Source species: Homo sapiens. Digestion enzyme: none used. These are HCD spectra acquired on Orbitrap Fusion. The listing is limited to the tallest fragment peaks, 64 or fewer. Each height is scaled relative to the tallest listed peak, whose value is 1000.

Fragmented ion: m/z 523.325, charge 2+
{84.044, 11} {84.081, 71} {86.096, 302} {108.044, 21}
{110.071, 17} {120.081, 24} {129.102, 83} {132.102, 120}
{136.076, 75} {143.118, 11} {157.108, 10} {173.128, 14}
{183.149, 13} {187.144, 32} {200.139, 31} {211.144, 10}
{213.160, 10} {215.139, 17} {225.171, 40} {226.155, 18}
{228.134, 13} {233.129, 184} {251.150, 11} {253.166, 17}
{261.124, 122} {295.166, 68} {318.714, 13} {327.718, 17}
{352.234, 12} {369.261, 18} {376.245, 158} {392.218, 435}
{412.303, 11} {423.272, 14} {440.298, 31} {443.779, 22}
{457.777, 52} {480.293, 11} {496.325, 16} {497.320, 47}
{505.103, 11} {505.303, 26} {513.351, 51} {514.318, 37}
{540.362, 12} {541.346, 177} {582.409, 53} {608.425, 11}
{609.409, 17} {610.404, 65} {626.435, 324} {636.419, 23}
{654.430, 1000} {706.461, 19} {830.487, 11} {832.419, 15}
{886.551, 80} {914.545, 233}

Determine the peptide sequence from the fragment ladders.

Precursor m/z 523.325, charge 2+, neutral mass 1044.635 Da.

From the C-terminus, the y series, with water plus one proton (19.018) as its origin:
y1 132.102: +113.084 = L/I
y2 295.166: +163.064 = Y
y3 392.218: +97.052 = P
y4 505.303: +113.085 = L/I
Between the last y ion and the whole peptide (MH+): 540.34 = unidentified residues

Stepping through the b ions from the N-terminus, beginning from a proton (1.007):
b? 369.261: +368.254 = unidentified residues
b? 440.298: +71.037 = A
b? 541.346: +101.048 = T
b? 654.430: +113.084 = L/I
b? 914.545: +260.115 = possibly L/I + M(+15.99), or P + Y
From the end of the b ladder to the whole peptide (MH+, less water): 113.09 = L/I

That gives [368.254 Da]ATLPYL; these steps do not settle the rest. Mass does not tell L from I, so L stands for either.

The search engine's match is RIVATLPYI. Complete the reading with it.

368.254 Da is RIV, whose residues add up to 368.254.
The peptide's calculated mass is 1044.633 Da.

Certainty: 0.99
Peak annotations: 132.102 y1 | 295.166 y2 | 392.218 y3 | 505.303 y4 | 369.261 b3 | 440.298 b4 | 541.346 b5 | 654.430 b6 | 327.718 b6^2 | 376.245 b7^2 | 914.545 b8 | 457.777 b8^2 | 253.166 b2-NH3 | 352.234 b3-NH3 | 423.272 b4-NH3 | 636.419 b6-H2O | 318.714 b6-H2O^2 | 412.303 a4 | 513.351 a5 | 626.435 a6 | 886.551 a8 | 514.318 precursor-H2O^2 | 183.149 int(LP-CO) | 187.144 int(TL-CO) | 211.144 int(LP) | 213.160 int(IV) | 215.139 int(TL) | 233.129 int(PY-CO) | 261.124 int(PY) | 86.096 imm L/I | 136.076 imm Y